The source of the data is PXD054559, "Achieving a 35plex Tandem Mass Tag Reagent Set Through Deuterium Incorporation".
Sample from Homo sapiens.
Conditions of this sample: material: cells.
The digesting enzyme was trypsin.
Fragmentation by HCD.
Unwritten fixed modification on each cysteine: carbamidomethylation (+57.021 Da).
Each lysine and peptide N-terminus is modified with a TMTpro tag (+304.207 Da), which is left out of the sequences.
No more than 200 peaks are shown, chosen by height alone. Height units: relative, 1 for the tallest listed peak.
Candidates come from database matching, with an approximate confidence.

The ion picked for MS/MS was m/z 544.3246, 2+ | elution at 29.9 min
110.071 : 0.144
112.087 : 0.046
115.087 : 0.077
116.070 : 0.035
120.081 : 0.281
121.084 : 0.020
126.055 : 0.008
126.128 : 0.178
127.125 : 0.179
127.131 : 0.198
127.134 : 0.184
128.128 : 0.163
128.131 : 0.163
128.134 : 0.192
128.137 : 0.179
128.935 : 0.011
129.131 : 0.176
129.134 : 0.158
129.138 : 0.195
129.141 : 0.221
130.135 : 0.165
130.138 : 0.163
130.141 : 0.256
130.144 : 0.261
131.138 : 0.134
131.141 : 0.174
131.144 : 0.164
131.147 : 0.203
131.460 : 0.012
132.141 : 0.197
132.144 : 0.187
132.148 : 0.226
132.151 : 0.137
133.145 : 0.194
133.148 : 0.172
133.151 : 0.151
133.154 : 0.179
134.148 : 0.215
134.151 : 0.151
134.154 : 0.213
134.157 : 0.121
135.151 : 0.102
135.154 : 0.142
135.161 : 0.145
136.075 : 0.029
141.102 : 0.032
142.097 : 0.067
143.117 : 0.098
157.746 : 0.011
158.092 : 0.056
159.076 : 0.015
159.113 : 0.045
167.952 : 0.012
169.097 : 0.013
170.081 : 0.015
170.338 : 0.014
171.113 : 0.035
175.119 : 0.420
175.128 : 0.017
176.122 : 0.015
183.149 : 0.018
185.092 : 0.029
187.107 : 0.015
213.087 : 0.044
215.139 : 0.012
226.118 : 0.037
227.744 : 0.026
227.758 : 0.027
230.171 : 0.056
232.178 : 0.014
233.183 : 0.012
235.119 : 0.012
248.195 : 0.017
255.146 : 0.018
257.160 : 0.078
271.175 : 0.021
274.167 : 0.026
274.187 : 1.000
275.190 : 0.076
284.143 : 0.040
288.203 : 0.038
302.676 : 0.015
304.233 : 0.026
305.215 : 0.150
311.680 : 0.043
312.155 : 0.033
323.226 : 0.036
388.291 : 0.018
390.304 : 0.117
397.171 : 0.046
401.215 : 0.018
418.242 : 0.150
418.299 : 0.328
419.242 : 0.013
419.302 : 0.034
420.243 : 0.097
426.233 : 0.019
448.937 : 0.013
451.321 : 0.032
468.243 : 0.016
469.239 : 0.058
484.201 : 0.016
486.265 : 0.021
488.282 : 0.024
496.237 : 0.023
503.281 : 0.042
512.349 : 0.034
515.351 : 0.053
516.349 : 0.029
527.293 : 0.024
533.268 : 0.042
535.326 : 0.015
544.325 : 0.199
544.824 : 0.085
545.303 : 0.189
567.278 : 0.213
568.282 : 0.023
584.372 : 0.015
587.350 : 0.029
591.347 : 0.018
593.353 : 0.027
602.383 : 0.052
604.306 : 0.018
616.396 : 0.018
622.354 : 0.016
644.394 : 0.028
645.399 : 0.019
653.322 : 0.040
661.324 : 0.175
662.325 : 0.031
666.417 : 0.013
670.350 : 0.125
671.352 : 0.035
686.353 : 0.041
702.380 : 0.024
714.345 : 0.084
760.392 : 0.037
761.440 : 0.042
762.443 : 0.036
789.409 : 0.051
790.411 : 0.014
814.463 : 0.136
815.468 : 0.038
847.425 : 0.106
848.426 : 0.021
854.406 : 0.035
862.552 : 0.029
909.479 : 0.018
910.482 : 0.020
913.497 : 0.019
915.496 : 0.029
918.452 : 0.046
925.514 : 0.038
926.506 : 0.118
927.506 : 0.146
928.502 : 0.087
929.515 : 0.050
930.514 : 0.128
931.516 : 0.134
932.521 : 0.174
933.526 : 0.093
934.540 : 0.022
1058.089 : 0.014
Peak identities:
112.087,imm(R-NH3)
126.128,reporter
127.125,reporter
127.131,reporter
127.134,reporter
128.128,reporter
128.131,reporter
128.134,reporter
128.137,reporter
129.131,reporter
129.134,reporter
129.138,reporter
129.141,reporter
130.135,reporter
130.138,reporter
130.141,reporter
130.144,reporter
131.138,reporter
131.141,reporter
131.144,reporter
131.147,reporter
132.141,reporter
132.144,reporter
132.148,reporter
132.151,reporter
133.145,reporter
133.148,reporter
133.151,reporter
133.154,reporter
134.148,reporter
134.151,reporter
134.154,reporter
134.157,reporter
135.151,reporter
135.154,reporter
135.161,reporter
158.092,y1-NH3
175.119,y1
176.122,y1 M+1
257.160,y2-NH3
274.187,y2
275.190,y2 M+1
305.215,intact tag
312.155,int PDV
390.304,a1
397.171,int PSPD
418.299,b1
419.302,b1 M+1
469.239,y4-NH3
486.265,y4
496.237,int PSPDV
515.351,b2
516.349,b2 M+1
544.325,prec++
544.824,prec++ M+1
584.372,b3-H2O
602.383,b3
653.322,y6-NH3
670.350,y6
671.352,y6 M+1
814.463,b5
815.468,b5 M+1
Putative peptide: LPSPDVR (probable)
Modifications: only the fixed ones; Elemental formula: C42[13C]7H83N11[15N]2O14; Explained intensity: 67%; Source protein: Uncharacterized protein C1orf198 (C1orf198, Q9H425); Protein's organism: Homo sapiens; Measured neutral mass: 1086.635 Da